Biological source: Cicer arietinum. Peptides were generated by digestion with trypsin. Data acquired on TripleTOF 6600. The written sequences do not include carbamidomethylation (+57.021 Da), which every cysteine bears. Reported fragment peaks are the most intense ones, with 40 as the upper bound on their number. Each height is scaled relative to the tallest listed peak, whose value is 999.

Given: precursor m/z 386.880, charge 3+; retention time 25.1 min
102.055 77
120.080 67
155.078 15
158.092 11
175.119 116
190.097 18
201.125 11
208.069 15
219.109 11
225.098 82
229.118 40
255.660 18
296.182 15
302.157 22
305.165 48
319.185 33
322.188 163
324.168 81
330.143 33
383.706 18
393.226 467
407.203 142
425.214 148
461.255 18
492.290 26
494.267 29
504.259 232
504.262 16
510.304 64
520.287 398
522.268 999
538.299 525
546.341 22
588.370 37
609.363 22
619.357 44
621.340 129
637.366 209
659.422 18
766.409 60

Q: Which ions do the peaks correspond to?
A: y(1) +R 175.119, y(2) +F 322.188, y(3) +A 393.226, y(4) +E 522.268, y(5) +V 621.340, b(2) +SH 225.098, b(3) +V 324.168, b(4) +T 425.214, b(5) +L 538.299, b(6) +V 637.366, b(6)^2 319.185, b(7) +E 766.409, b(7)^2 383.706, y(1)-NH3 158.092, y(2)-NH3 305.165, y(4)-H2O 504.259, b(4)-H2O 407.203, b(5)-H2O 520.287, b(6)-H2O 619.357, a(5) 510.304, internal VT 201.125, internal VE 229.118, E immonium 102.055, F immonium 120.080

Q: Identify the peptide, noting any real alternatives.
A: SHVTLVEAFR [99%]

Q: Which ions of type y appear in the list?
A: y1, y2, y3, y4 and y5.